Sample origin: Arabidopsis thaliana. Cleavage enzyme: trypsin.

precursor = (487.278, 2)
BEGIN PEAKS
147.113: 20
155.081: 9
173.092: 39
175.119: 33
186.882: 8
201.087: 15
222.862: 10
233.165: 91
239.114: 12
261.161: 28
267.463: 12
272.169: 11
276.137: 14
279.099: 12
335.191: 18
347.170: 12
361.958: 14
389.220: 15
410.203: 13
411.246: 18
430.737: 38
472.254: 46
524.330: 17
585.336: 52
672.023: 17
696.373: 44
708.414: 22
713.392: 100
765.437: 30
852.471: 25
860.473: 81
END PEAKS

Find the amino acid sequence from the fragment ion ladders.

With a charge of 2+, the precursor at m/z 487.278 amounts to 972.541 Da as a neutral molecule.

For the y series, read from the C-terminus and start from water plus a proton (19.018):
y1 147.113: +128.095 = K
y3 335.191: +188.078 = a gap that fits G + M, or S + T (order open)
y4 472.254: +137.063 = H
y5 585.336: +113.082 = L/I
y6 713.392: +128.056 = Q
y7 860.473: +147.081 = F
Mass difference, last y ion to MH+: 113.08 = L/I

Stepping through the b ions from the N-terminus, beginning from a proton (1.007):
b2 261.161: +260.154 = a gap that fits F + L/I (order open)
b3 389.220: +128.059 = Q

Reading, N- to C-terminus: LFQLH[188.078 Da]K (unresolved stretches are given as masses). Each L may be isoleucine.

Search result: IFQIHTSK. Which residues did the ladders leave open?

- TS: calculated 188.080, observed 188.078
Its calculated mass is 972.539 Da, and the precursor gives 972.541.

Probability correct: 99%
Ions assigned:
y1 147.113
y3 335.191
y4 472.254
y5 585.336
y6 713.392
y7 860.473
y7^2+ 430.737
b2 261.161
b3 389.220
y6-17 696.373
a2 233.165
int. HT 239.114
int. FQ 276.137
Apparently also in the isolation window: AEYDESGPSIVHR [z=3] - y1 175.119, b2 201.087, y3 411.246, y4 524.330, y6 708.414, y7 765.437, y8 852.471